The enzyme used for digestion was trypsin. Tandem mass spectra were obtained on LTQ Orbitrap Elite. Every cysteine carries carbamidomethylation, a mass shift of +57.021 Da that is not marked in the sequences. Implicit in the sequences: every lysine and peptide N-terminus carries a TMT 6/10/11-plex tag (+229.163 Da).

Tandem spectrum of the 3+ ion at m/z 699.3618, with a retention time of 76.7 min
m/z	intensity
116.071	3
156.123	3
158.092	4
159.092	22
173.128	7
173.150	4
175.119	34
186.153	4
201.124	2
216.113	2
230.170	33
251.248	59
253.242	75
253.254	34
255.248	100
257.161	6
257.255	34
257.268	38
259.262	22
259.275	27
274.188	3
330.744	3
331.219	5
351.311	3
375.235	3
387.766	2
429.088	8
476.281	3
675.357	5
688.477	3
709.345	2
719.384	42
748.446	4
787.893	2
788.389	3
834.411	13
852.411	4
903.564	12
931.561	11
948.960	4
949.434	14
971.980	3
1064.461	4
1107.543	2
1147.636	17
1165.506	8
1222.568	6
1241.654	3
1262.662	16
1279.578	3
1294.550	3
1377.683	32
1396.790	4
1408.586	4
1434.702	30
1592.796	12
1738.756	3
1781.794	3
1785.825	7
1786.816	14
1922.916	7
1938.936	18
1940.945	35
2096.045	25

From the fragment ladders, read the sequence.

Precursor m/z = 699.3618, charge = 3+, neutral mass = 2095.064 Da.

The y ladder begins at 19.018 (water plus a proton) and is read from the C-terminus:
y1 175.119: +156.101 = R
y2 274.188: +99.069 = V
y3 375.235: +101.047 = T
y4 476.281: +101.046 = T
y6 719.384: +243.103 = a mass that would fit D + Q, or E + N, or G + W
y7 834.411: +115.027 = D
y8 949.434: +115.023 = D
y9 1064.461: +115.027 = D
y10 1165.506: +101.045 = T
y11 1294.550: +129.044 = E
y12 1408.586: +114.036 = N
Beyond the last y ion, up to the whole peptide (MH+): 687.48 = a mass that would fit K(+229.16) + T, after taking off the terminal +229.16

b ions, from the N-terminus, starting at a proton (1.007):
b1 331.219: +330.212 = T with the terminal +229.16
b2 688.477: +357.258 = K(+229.16)
b4 931.561: +243.084 = a mass that would fit D + Q, or E + N, or G + W
b6 1147.636: +216.075 = a mass that would fit D + T, or E + S
b7 1262.662: +115.026 = D
b8 1377.683: +115.021 = D
b9 1434.702: +57.019 = G

The complement of y 476.281 lies 186.10 from b 1434.702: W

We match the spectrum to TKNETDDDGWTTVR, calculated mass 2095.059 Da.

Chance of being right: 0.99
Assigned peaks: 175.119 -> y1+, 274.188 -> y2+, 375.235 -> y3+, 476.281 -> y4+, 719.384 -> y6+, 834.411 -> y7+, 949.434 -> y8+, 1064.461 -> y9+, 1165.506 -> y10+, 1294.550 -> y11+, 1408.586 -> y12+, 331.219 -> b1+, 688.477 -> b2+, 931.561 -> b4+, 1147.636 -> b6+, 1262.662 -> b7+, 1377.683 -> b8+, 1434.702 -> b9+, 158.092 -> y1-NH3+, 257.161 -> y2-NH3+, 709.345 -> b9-NH3++, 852.411 -> b11-H2O++, 903.564 -> a4+, 159.092 -> immonium W, 230.170 -> whole tag